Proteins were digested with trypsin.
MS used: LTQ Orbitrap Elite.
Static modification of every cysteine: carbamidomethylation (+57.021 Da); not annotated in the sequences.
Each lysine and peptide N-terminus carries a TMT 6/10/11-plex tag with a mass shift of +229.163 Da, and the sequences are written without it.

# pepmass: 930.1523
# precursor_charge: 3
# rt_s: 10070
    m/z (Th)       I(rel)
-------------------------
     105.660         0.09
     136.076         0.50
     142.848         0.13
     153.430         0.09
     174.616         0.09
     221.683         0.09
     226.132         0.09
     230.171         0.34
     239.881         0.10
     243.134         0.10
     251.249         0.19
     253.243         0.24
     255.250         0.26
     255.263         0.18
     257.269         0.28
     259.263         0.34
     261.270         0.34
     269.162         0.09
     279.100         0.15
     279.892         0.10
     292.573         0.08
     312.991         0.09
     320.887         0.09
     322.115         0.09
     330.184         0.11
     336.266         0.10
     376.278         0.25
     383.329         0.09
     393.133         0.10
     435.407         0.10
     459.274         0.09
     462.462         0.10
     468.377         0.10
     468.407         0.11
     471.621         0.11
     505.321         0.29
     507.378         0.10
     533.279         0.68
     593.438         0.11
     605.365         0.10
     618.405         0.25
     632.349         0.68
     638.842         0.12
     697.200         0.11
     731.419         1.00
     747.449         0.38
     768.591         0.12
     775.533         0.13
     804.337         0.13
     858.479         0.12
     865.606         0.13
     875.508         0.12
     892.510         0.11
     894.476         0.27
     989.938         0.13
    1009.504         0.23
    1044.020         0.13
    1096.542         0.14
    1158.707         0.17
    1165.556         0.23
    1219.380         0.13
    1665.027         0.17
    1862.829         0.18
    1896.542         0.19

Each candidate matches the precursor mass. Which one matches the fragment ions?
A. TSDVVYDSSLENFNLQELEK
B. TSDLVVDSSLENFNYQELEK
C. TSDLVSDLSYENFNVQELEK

A

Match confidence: firm
Fragment annotation:
mz,ion
376.28,y1+
505.32,y2+
618.41,y3+
747.45,y4+
875.51,y5+
533.28,b3+
632.35,b4+
731.42,b5+
894.48,b6+
1009.50,b7+
1096.54,b8+
858.48,y5-NH3+
1165.56,b9-H2O+
243.13,internal-LE
279.10,internal-YD
136.08,Imm-Y
230.17,whole tag